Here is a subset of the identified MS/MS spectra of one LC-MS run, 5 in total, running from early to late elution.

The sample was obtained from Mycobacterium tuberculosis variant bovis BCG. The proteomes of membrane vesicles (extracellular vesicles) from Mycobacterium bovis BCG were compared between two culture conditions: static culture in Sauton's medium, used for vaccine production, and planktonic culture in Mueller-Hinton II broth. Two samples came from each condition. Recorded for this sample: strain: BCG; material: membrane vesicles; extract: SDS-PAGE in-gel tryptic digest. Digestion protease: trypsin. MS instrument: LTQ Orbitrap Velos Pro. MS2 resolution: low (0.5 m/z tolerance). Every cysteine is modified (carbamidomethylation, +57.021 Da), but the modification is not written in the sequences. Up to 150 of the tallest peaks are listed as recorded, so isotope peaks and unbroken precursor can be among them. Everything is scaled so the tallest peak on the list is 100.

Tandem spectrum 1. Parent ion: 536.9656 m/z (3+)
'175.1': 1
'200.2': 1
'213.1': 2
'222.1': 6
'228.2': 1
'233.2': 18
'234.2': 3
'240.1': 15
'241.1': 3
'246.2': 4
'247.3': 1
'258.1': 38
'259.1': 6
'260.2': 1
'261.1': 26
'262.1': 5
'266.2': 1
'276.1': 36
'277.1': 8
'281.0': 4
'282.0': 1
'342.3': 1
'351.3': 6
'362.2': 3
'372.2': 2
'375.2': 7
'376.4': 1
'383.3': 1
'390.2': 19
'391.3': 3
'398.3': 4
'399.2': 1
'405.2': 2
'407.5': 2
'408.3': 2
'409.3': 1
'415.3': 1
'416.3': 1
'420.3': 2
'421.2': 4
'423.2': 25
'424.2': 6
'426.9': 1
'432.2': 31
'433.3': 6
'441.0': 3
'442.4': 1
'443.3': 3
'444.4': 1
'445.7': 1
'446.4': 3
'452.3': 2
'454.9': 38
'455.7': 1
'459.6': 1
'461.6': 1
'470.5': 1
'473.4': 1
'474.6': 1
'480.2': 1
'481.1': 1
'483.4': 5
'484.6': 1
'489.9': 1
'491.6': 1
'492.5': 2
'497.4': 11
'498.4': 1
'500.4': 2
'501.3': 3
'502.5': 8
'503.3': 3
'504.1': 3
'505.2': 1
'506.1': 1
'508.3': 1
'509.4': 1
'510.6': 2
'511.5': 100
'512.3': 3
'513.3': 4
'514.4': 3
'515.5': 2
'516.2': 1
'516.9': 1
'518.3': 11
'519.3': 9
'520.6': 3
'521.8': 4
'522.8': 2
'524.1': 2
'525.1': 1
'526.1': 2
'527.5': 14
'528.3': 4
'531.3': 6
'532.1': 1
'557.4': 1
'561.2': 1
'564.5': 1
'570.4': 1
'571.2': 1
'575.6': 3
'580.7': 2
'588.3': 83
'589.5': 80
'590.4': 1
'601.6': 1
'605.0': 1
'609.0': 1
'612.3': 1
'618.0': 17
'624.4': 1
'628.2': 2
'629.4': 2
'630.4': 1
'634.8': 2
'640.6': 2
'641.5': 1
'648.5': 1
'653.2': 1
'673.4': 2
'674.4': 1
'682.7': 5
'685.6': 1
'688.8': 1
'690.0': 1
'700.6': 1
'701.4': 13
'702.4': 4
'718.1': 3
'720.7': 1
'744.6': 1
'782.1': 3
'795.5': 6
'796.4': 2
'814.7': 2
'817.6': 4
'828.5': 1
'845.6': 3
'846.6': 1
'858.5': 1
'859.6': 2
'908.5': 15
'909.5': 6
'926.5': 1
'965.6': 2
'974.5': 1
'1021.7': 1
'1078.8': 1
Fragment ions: y2 at 246.2, y3 at 375.2, y3 13C at 376.4, b8(2+) at 398.3, b4-H2O at 420.3, b4-NH3 at 421.2, y4 at 432.2, y4 13C at 433.3, b9(2+) at 454.9, b10(2+) at 511.5, y5 at 531.3, y6 at 588.3, b13(2+) at 618.0, y13(2+) at 634.8, y7 at 701.4, y7 13C at 702.4, b8 at 795.5, b8 13C at 796.4, b9 at 908.5, b9 13C at 909.5
Interpretation: ALRPDGGQLIGVGEAR
Estimated confidence: 99%
Cleavages seen: 8 of 15

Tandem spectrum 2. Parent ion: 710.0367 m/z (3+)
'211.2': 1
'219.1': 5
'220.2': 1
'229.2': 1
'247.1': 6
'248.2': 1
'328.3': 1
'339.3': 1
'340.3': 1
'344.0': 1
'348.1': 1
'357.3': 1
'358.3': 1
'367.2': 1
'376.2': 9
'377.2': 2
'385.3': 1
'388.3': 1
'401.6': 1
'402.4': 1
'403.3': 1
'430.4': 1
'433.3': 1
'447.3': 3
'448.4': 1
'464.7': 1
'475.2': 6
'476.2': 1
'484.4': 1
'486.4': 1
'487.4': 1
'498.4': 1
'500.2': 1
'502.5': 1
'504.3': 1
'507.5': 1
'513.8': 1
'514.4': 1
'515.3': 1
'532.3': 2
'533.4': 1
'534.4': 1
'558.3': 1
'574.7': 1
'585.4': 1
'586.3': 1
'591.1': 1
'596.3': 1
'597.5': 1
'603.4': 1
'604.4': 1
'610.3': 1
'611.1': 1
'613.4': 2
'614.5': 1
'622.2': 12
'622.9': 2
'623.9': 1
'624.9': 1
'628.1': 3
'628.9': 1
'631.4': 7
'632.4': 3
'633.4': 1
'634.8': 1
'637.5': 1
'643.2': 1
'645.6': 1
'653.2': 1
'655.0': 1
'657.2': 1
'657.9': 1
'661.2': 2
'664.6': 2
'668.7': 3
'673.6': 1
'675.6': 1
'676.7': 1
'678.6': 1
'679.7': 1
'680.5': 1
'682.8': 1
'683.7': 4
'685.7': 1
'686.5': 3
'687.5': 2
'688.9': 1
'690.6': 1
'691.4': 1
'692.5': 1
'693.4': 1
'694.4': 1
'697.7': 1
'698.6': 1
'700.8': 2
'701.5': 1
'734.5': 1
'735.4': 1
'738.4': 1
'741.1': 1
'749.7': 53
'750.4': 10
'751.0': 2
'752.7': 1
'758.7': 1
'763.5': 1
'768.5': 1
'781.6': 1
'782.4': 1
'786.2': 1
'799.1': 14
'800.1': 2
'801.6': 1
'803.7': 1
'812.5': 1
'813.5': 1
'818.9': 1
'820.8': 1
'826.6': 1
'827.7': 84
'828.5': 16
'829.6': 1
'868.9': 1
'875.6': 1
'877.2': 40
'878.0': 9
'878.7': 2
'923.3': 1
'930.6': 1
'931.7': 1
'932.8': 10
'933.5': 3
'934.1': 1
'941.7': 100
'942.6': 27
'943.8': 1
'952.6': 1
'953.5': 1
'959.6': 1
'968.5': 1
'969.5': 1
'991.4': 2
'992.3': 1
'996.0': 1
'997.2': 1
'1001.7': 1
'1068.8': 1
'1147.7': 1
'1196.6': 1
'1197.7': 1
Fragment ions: a2 at 219.1, b2 at 247.1, b3 at 376.2, b3 13C at 377.2, a4 at 447.3, b4 at 475.2, b4 13C at 476.2, b5 at 532.3, b5 13C at 533.4, b6 at 631.4, b6 13C at 632.4, y6 at 686.5, y6 13C at 687.5, y12(2+) at 700.8, y13(2+) at 749.7, y14(2+) at 799.1, y15(2+) at 827.7, y16(2+) at 877.2, y17-H2O(2+) or b17-NH3(2+) at 932.8, y17(2+) at 941.7
Interpretation: FVEVGVPGYHIEDQRPGTK
Estimated confidence: 99%
Cleavages seen: 7 of 18

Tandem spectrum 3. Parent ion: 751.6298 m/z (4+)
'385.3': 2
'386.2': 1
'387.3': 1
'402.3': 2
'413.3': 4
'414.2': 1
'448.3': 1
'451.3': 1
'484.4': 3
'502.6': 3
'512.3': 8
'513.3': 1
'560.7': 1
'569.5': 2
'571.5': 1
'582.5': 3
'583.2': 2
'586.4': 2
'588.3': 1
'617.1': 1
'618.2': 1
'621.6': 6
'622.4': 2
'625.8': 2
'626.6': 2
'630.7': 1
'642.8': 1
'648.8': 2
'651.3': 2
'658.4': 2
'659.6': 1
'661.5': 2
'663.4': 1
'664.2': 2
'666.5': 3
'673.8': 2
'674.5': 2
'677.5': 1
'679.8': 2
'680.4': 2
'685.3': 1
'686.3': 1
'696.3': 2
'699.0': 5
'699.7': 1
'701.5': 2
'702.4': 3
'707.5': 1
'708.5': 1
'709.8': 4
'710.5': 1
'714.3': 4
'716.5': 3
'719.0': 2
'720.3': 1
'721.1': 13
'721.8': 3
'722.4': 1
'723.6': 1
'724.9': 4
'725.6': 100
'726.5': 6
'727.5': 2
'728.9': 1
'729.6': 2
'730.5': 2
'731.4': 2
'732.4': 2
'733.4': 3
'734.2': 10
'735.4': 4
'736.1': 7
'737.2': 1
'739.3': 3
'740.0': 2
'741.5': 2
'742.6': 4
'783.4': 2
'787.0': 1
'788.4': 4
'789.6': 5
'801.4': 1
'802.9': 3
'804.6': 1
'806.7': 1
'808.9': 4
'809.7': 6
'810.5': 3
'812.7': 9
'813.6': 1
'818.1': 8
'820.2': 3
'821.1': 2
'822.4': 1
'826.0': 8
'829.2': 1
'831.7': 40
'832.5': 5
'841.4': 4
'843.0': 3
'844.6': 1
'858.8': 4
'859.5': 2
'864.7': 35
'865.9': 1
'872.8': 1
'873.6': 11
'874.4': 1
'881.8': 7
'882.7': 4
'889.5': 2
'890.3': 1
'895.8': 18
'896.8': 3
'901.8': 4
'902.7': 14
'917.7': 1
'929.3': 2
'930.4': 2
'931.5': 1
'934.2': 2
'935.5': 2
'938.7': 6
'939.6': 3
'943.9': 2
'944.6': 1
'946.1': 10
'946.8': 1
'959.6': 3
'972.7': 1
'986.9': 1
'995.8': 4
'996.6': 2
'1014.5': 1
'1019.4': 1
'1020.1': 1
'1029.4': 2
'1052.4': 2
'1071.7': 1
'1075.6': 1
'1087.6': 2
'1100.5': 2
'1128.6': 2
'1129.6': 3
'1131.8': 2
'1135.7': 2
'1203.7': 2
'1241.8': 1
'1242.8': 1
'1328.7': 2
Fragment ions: b4 at 413.3, b4 13C at 414.2, b5 at 512.3, b5 13C at 513.3, y6 at 674.5, y21(3+) at 812.7, y14(2+) at 818.1, y22(3+) at 831.7, y23(3+) at 864.7, y25(3+) at 946.1, b11 at 1128.6
Interpretation: APMLVGGQM[Oxidation]LNLQEPSHLHIM[Oxidation]GEVVDR
Estimated confidence: 98%
Cleavages seen: 7 of 26

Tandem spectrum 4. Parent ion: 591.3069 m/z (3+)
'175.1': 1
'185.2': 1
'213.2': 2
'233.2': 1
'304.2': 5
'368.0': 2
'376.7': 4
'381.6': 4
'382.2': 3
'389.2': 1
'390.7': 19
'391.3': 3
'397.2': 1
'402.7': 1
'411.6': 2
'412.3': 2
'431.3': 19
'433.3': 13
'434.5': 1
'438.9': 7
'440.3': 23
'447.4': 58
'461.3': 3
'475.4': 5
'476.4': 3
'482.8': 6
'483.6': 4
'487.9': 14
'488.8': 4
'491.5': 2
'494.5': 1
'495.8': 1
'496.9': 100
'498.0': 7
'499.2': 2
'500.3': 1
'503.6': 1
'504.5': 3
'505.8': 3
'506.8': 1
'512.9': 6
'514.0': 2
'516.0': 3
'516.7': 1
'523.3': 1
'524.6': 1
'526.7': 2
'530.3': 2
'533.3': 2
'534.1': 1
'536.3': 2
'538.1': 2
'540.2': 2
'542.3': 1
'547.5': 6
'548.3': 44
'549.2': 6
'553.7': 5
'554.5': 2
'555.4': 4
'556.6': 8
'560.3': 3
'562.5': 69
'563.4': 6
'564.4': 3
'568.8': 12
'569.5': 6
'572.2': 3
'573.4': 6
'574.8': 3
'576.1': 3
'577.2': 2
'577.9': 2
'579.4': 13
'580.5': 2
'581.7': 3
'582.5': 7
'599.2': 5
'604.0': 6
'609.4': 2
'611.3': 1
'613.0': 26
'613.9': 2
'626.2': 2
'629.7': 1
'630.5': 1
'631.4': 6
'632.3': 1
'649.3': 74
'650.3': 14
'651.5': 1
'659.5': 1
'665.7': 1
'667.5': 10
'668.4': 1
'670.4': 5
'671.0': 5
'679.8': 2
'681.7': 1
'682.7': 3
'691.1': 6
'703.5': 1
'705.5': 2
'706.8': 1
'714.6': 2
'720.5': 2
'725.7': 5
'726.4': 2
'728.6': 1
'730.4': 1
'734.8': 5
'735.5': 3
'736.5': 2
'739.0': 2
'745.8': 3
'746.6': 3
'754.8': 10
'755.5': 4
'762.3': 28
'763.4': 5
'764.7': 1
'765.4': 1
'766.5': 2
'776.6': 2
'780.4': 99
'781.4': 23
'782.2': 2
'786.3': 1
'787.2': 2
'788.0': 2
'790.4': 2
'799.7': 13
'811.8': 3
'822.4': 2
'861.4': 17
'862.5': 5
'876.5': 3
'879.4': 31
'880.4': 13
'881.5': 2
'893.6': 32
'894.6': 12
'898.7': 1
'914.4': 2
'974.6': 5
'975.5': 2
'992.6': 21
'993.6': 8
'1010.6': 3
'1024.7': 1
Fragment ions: y2 at 304.2, b7(2+) or y6(2+) at 390.7, y7-H2O(2+) at 431.3, y3 at 433.3, y3 13C at 434.5, y7(2+) at 440.3, b8(2+) at 447.4, b9-H2O(2+) or y8-H2O(2+) at 487.9, y8(2+) or b9(2+) at 496.9, y4 at 548.3, y4 13C at 549.2, b10(2+) at 562.5, b11(2+) at 613.0, y5-H2O at 631.4, y5-H2O 13C at 632.3, y5 at 649.3, y5 13C at 650.3, b6 or y11(2+) at 667.5, y6-H2O or b7-H2O at 762.3, y6 at 780.4, y6 13C at 781.4, b14(2+) at 799.7, y7-H2O at 861.4, y7-H2O 13C at 862.5, y7 at 879.4, y7 13C at 880.4, b8 at 893.6, b8 13C at 894.6, y8 or b9 at 992.6
Interpretation: ANRPDIIIVMTDEER
Estimated confidence: 99%
Cleavages seen: 7 of 14

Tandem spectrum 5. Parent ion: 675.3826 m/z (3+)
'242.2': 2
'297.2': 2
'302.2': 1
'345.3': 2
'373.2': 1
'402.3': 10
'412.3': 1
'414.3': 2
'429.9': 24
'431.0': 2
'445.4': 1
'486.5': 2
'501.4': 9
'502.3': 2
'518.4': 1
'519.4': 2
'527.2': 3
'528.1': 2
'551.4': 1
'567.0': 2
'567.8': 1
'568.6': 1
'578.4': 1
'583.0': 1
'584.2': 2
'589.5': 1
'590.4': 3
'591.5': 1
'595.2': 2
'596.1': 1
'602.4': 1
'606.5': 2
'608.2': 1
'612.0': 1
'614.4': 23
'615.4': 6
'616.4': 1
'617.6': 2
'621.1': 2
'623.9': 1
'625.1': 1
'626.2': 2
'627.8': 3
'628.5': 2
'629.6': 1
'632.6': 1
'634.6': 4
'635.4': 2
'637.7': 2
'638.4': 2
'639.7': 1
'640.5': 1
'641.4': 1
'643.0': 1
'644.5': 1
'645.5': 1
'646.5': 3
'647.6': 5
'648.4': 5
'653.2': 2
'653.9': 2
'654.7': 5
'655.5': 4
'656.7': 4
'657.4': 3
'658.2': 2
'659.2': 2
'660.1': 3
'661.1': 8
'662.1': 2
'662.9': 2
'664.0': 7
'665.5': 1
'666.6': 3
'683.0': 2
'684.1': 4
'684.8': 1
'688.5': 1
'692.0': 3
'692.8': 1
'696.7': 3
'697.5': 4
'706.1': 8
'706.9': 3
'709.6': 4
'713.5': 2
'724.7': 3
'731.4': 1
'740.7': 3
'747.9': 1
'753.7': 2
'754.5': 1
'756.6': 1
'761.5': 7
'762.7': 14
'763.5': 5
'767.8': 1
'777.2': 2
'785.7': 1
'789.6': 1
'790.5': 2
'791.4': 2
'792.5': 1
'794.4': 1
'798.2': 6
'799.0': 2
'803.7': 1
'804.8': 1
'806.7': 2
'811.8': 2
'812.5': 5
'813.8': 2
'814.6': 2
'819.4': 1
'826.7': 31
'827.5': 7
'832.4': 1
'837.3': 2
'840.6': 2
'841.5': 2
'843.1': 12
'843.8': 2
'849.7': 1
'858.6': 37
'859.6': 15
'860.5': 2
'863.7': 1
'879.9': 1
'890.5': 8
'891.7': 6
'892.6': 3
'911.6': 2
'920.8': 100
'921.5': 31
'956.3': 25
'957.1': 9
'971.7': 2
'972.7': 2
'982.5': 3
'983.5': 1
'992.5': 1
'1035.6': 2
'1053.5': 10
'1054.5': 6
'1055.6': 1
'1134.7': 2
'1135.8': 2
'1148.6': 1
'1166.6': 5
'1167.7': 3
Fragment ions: b3 at 242.2, a5 at 402.3, y8(2+) at 429.9, b10(2+) at 527.2, y17(3+) at 614.4, y7 at 761.5, y14(2+) at 798.2, y15(2+) at 826.7, y8 at 858.6, y8 13C at 859.6, b9 at 890.5, y17(2+) at 920.8, y18(2+) at 956.3, y9 at 971.7, b10 at 1053.5, b10 13C at 1054.5, y10 at 1134.7, y10 13C at 1135.8, b11 at 1166.6, b11 13C at 1167.7
Interpretation: IAGMGFDVVYLPPIHPIGK
Estimated confidence: 90%
Cleavages seen: 9 of 18